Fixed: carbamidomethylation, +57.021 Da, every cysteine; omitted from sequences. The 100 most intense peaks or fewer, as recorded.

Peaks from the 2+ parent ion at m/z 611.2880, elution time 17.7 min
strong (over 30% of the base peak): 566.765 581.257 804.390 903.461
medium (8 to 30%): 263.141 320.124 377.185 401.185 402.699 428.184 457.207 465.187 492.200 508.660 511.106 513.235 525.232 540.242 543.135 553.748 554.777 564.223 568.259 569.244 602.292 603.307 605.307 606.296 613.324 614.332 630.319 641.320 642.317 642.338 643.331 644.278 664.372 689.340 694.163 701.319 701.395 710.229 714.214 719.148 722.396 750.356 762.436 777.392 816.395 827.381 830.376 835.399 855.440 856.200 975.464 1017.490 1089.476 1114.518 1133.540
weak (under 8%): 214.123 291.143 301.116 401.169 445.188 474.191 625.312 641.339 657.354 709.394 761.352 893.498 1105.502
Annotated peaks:
- y5+, 581.257
- y7+, 777.392
- b7+, 641.320
- b8+, 804.390
- b8++, 402.699
- b9+, 903.461
- b10+, 1017.490
- b11++, 566.765
- y3-H2O+, 301.116
- y4-NH3+, 401.169
- y5-NH3+, 564.223
- y8-H2O+, 816.395
- b5-NH3+, 428.184
- b6-NH3+, 525.232
- b11-H2O+, 1114.518
- precursor-H2O++, 602.292
- internal YVN, 377.185
Plausible peptides:
#1 GKDSGPVYVNDA, probability 99%
PTMs: none
Theoretical neutral mass: 1220.5673 Da
Precursor mass error: -4.8 ppm
Share of listed intensity explained: 36%
Protein match: Large ribosomal subunit protein bL17 (rplQ, B8H4G0)
Termini: one end was not made by the enzyme
Order not fixed by the main ion series: G1-G5, P6-V7

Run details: organism=Caulobacter vibrioides NA1000. Conditions of this sample: strain: NA1000; medium: PYE. Protein digestion was performed with trypsin. Instrument = timsTOF Pro.